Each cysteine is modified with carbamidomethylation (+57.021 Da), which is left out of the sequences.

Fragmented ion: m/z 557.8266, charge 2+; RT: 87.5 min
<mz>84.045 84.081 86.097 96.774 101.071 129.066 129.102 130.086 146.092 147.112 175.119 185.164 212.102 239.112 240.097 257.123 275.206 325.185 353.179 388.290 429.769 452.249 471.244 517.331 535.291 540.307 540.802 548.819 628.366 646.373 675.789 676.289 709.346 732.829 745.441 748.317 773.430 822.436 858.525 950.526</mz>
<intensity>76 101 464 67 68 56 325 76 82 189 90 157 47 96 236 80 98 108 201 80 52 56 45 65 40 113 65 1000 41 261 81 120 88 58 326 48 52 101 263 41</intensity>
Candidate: QQIVEELKK
P(correct): 0.99
Alternatives: none close
Share of listed intensity explained: 79%
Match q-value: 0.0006
Observed mass: 1113.639 Da
Stretches of unproven order: none
What each peak is:
| m/z | ion |
|---|---|
| 84.05 | imm(E-H2O) |
| 84.08 | imm(K-NH3) |
| 86.10 | imm(L/I) |
| 101.07 | a1 |
| 129.10 | y1-H2O |
| 130.09 | y1-NH3 |
| 147.11 | y1 |
| 239.11 | b2-H2O |
| 240.10 | b2-NH3 |
| 257.12 | b2 |
| 275.21 | y2 |
| 353.18 | b3-NH3 |
| 388.29 | y3 |
| 429.77 | y7^2 |
| 452.25 | b4-NH3 |
| 471.24 | int. IVEE |
| 517.33 | y4 |
| 548.82 | parent-H2O^2 |
| 628.37 | y5-H2O |
| 646.37 | y5 |
| 709.35 | b6-H2O |
| 745.44 | y6 |
| 822.44 | b7-H2O |
| 858.53 | y7 |
| 950.53 | b8-H2O |

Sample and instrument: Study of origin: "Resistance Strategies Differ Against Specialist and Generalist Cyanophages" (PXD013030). The study examines how naturally resistant marine Synechococcus cyanobacteria resist infection by specialist and generalist cyanophages, and whether resistance acts outside the cell (blocking entry) or inside it (arrest during infection). Proteomics was run on cyanobacterial cultures infected with cyanophages, plus an uninfected culture. Conditions of this sample: organism: Synechococcus; treatment: cyanophage infection. The protease used was trypsin. Fragmentation was carried out by HCD, with Q Exactive as the instrument.